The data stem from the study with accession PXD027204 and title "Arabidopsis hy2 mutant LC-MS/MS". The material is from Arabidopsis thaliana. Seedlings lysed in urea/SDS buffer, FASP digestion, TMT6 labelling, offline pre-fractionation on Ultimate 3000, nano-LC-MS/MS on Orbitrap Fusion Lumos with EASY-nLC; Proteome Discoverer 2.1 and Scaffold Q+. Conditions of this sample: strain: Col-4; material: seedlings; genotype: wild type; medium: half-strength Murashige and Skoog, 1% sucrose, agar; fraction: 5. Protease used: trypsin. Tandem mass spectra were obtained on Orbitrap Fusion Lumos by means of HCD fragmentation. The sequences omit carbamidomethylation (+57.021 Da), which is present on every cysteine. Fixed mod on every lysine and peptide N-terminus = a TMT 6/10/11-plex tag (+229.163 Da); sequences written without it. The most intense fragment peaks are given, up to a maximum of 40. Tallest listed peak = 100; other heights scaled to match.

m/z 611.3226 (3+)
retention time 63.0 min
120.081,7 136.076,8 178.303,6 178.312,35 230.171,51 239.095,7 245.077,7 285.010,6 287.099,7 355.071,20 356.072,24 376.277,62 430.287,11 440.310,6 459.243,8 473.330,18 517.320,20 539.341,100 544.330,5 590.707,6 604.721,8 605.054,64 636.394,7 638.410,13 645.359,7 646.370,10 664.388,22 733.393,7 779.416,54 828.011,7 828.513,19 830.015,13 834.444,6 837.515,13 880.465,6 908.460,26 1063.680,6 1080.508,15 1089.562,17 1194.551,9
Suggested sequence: TVSFDEN(deam)GNVYK
Conf.: 90%
Elemental formula: C76[13C]8H128N16[15N]2O27; Calculated mass: 1830.9405 Da; Precursor mass error: +3.0 ppm; Intensity explained: 57%; Backbone bonds with an ion: 9 of 11; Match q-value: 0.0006; Observed mass: 1830.946 Da
Peaks accounted for:
120.081,7[imm(F)] 136.076,8[imm(Y)] 178.303,6[none] 178.312,35[none] 230.171,51[cleaved tag] 239.095,7[none] 245.077,7[DE internal] 285.010,6[none] 287.099,7[N(deam)GN internal] 355.071,20[none] 356.072,24[none] 376.277,62[y1] 430.287,11[b2] 440.310,6[none] 459.243,8[none] 473.330,18[none] 517.320,20[b3] 539.341,100[y2] 544.330,5[none] 590.707,6[none] 604.721,8[none] 605.054,64[none] 636.394,7[a4] 638.410,13[y3] 645.359,7[none] 646.370,10[none] 664.388,22[b4] 733.393,7[none] 779.416,54[b5] 828.011,7[none] 828.513,19[none] 830.015,13[none] 834.444,6[none] 837.515,13[none] 880.465,6[a6] 908.460,26[b6] 1063.680,6[none] 1080.508,15[b8] 1089.562,17[none] 1194.551,9[b9]